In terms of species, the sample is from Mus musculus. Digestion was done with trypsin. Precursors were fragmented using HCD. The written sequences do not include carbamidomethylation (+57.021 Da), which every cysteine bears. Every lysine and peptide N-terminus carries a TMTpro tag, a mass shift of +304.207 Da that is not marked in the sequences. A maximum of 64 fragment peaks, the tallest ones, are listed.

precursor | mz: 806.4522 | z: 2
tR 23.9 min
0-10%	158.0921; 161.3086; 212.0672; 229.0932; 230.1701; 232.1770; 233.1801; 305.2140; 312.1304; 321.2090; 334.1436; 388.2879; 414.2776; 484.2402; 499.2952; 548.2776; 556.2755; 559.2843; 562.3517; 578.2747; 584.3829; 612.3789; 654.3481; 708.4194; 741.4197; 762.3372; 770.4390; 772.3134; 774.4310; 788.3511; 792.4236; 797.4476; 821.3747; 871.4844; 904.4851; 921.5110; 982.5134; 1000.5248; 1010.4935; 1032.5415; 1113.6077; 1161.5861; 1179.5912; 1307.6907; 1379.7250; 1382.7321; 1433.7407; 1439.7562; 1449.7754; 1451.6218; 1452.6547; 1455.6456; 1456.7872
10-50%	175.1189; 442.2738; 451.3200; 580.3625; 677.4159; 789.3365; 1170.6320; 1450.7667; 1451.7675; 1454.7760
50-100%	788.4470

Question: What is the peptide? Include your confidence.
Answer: HGIEYQEK, probability 99%

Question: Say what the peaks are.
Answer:
- 451.3200: y1
- 1170.6320: y7
- 580.3625: y2
- 442.2738: b1
- 741.4197: b4
- 305.2140: cleaved tag
- 871.4844: y4
- 612.3789: b3
- 1000.5248: y5
- 1161.5861: b7
- 499.2952: b2
- 1032.5415: b6
- 797.4476: precursor-H2O^2
- 708.4194: y3
- 414.2776: a1
- 904.4851: b5
- 1113.6077: y6
- 584.3829: a3
- 562.3517: y2-H2O
- 982.5134: y5-H2O

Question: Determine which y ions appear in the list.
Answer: y1, y2, y3, y4, y5, y6 and y7.